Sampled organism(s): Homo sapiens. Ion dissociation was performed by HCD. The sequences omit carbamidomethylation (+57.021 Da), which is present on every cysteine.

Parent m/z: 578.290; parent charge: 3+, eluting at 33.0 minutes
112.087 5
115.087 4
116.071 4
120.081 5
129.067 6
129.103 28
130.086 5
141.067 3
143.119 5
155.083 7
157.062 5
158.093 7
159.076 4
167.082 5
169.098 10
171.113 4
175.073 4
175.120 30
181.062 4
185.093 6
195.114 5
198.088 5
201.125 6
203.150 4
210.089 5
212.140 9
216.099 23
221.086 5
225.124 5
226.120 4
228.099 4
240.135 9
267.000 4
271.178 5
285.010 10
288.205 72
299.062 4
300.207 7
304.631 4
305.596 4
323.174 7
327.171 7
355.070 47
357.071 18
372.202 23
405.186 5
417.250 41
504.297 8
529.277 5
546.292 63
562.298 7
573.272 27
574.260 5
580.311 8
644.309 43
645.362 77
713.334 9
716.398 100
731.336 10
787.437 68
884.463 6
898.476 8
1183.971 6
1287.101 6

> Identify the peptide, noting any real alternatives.
1. KM(+15.99)EPAASSQAAVEELR - 0.99

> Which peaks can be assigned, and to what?
  112.09 R-NH3 immonium
  141.07 int AS-H2O
  143.12 int AV-CO
  157.06 int SS-H2O
  158.09 y1-NH3
  159.08 int AS
  169.10 int PA
  171.11 int AV
  175.07 int SS
  175.12 y1
  198.09 int SQ-H2O
  212.14 b2-CH4SO
  216.10 int SQ
  240.14 int PAA
  271.18 y2-NH3
  288.21 y2
  327.17 int PAAS
  405.19 b3
  417.25 y3
  546.29 y4
  573.27 b5
  580.31 b6-CH4SO
  644.31 b6
  645.36 y5
  713.33 b7-H2O
  716.40 y6
  731.34 b7
  787.44 y7
  898.48 y8-NH3

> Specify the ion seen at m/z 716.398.
m/z: 716.398 | Ion: y6 | Description: the last 6 residues (AVEELR), charge 1+

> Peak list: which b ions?
b3, b5, b6 and b7.